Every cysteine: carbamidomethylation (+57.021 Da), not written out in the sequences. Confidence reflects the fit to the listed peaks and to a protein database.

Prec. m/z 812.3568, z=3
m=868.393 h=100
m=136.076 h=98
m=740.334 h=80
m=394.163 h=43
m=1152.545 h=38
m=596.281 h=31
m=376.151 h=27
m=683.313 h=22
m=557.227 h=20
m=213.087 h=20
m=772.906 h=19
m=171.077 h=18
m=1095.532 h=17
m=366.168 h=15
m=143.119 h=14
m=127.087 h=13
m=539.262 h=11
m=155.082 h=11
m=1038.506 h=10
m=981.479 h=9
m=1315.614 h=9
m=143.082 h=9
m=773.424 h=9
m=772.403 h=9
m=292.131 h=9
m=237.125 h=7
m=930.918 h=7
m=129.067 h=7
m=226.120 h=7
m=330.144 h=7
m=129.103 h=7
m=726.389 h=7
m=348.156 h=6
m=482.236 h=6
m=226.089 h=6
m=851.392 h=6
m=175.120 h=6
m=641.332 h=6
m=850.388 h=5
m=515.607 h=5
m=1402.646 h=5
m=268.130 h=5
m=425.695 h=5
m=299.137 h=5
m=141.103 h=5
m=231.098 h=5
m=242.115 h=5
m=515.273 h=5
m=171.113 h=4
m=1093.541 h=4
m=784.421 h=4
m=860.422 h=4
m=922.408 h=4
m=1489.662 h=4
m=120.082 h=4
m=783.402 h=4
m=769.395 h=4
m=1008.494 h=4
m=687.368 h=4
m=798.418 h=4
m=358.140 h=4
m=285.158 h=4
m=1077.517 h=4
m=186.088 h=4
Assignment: [Acetyl]-STYYQSSSSSYGGGLGAGSGGGSYR - 0.99
Modified residues: acetylation on the N-terminus | Cleavages seen: 17 of 24 | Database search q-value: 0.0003 | Protein match: Keratin, type I cytoskeletal 19-like (LOC110074850, A0ABM5GRU0) | Location: 2-26 | Neutral mass: 2434.049 Da
Fragment ions: y1 at 175.120 | y4 at 482.236 | y5 at 539.262 | y6 at 596.281 | y7 at 683.313 | y8 at 740.334 | y10 at 868.393 | y11 at 981.479 | y12 at 1038.506 | y13 at 1095.532 | y14 at 1152.545 | y15 at 1315.614 | y16 at 1402.646 | y17 at 1489.662 | b2 at 231.098 | b3 at 394.163 | b4 at 557.227 | y10-H2O at 850.388 | y10-H2O^2 at 425.695 | y13-H2O at 1077.517 | y21-H2O^2 at 930.918 | b2-H2O at 213.087 | b3-H2O at 376.151 | a3 at 366.168 | int. GA at 129.067 | int. GL-CO at 143.119 | int. GL at 171.113 | int. GAG at 186.088 | int. GGGL at 285.158 | int. YQ at 292.131 | Imm-Y at 136.076

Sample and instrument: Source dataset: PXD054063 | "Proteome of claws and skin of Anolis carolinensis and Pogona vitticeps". Species in the dataset: Anolis carolinensis and Pogona vitticeps. Cleaved with trypsin. Instrument: Orbitrap Exploris 480 (fragmentation by HCD).